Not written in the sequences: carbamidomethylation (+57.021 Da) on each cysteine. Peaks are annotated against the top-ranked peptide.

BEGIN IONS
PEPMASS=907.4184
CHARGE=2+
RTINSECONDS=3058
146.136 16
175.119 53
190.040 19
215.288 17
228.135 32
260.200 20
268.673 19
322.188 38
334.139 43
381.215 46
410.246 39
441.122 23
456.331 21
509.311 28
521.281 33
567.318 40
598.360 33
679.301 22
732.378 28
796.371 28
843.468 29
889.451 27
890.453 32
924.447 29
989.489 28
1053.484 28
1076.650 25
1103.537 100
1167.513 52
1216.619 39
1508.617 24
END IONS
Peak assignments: 175.12 (y1 +R); 322.19 (y2 +F); 521.28 (y4 +QA); 796.37 (y6 +M(+15.99)Q); 924.45 (y7 +Q); 1053.48 (y8 +E); 1167.51 (y9 +N); 334.14 (b3 +ADF); 732.38 (y6-CH4SO)
Potential peptides:
  ADFAELNEQM(+15.99)QQAFR 99%
PTMs: oxidation on M10
Calculated monoisotopic mass: 1812.8101 Da
Error: +6.7 ppm
Cleavages seen: 8 of 14
Precursor neutral mass: 1812.822 Da
Residues whose order the peaks leave open: A1-F3, A4-L6, M10-Q11, Q12-A13

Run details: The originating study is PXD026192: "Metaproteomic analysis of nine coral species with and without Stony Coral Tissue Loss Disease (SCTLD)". Sample details: organism: Diploria labyrinthiformis; material: coral nubbin (tissue with skeleton). The digestion used trypsin. For these measurements the instrument was Orbitrap Fusion Lumos.